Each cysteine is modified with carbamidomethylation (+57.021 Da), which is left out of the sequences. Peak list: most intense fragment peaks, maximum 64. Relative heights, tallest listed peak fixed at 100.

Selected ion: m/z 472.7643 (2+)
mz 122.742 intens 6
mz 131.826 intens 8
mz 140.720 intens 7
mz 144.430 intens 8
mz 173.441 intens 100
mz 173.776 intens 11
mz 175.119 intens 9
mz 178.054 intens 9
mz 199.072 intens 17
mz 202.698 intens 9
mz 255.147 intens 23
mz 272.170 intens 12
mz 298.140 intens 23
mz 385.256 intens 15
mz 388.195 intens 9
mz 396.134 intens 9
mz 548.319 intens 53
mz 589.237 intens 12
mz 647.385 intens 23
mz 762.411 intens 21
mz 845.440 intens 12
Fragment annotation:
175.119 y1 +R
272.170 y2 +P
385.256 y3 +I
548.319 y4 +Y
255.147 y2-NH3
Likeliest peptide: LPEGYIPR
Posterior probability: 0.95
Molecular formula: C44H69N11O12
Backbone bonds with an ion: 4 of 7
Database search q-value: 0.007
Protein match: RNA helicase Mov10l1 (Mov10l1, Q99MV5)
Species: Mus musculus

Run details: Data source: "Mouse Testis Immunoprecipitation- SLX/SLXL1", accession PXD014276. The sample was sourced from Mus musculus. Experimental condition: material: testis lysate; treatment: SLX/SLXL1 antibody immunoprecipitation. Enzyme: trypsin. Ion dissociation was performed by HCD.